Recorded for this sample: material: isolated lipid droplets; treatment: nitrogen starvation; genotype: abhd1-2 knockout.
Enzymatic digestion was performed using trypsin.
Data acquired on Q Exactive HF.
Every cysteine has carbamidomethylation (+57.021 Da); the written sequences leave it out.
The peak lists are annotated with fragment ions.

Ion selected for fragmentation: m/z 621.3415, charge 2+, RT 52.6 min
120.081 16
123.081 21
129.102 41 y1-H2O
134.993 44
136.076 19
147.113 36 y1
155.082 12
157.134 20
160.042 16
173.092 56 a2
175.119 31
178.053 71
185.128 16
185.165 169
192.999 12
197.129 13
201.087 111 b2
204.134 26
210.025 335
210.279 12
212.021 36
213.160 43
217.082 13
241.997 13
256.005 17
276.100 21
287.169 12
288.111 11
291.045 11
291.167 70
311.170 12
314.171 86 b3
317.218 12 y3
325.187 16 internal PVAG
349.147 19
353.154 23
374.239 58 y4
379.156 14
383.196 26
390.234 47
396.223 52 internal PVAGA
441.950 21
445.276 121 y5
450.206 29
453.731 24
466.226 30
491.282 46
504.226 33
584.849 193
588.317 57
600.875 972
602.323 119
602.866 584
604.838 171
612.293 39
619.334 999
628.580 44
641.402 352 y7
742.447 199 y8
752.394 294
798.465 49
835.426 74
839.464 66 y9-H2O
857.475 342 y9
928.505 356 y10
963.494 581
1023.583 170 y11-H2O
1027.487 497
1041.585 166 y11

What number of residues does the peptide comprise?
13 residues long.

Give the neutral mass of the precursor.
1240.668 Da. Working: subtract the proton mass 1.00728 from the m/z, then multiply by 2.

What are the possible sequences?
AELADTPVAGAVK
Reliability: 99%
Apparently also in the isolation window: VIGAM[Oxidation]FNTVSGK (2+), giving y2 = 204.134; b2 = 213.160; y3 = 291.167; y4 = 390.234; y5 = 491.282; y7 = 752.394; y10 = 1027.487